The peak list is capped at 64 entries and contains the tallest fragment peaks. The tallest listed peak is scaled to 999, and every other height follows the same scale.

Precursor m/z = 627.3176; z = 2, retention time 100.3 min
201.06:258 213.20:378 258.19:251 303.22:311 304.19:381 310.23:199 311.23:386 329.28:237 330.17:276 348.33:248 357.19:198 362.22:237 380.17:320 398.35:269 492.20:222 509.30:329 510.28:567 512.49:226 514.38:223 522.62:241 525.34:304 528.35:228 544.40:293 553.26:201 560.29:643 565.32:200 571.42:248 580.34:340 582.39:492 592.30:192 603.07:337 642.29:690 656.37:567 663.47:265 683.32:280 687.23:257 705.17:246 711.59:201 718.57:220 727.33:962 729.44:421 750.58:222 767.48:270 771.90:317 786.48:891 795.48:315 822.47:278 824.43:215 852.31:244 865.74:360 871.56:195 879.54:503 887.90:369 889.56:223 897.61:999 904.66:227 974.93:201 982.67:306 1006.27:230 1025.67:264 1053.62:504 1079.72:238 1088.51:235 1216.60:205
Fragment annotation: y8 = 897.61 | y6 = 727.33 | y5 = 656.37 | y10 = 1053.62 | b8 = 729.44 | b7-H2O = 580.34 | b6-H2O = 509.30 | y4 = 525.34 | y7-H2O = 822.47 | b2 = 201.06 | b3 = 258.19 | y3 = 362.22 | a4 = 329.28 | b4 = 357.19
Sequences that fit:
1. GE(me)GVGLAMYNTK (very likely)
Mods: methylation on E2; Calculated mass: 1252.6122 Da; Error: +6.8 ppm; Intensity explained: 28%; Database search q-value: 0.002; Measured neutral mass: 1252.621 Da; Order not fixed by the main ion series: G1-E2, G5-L6, N10-K12

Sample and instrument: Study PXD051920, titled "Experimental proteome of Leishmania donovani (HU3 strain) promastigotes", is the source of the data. Source species: Leishmania donovani. The sample: strain: HU3; material: promastigote cells; time: mid-logarithmic growth phase; medium: RPMI with 10% fetal bovine serum and hemin. Peptides were generated by digestion with trypsin. Acquisition was done on LTQ Orbitrap Velos. Low-resolution MS/MS; allow 0.5 m/z on fragment masses.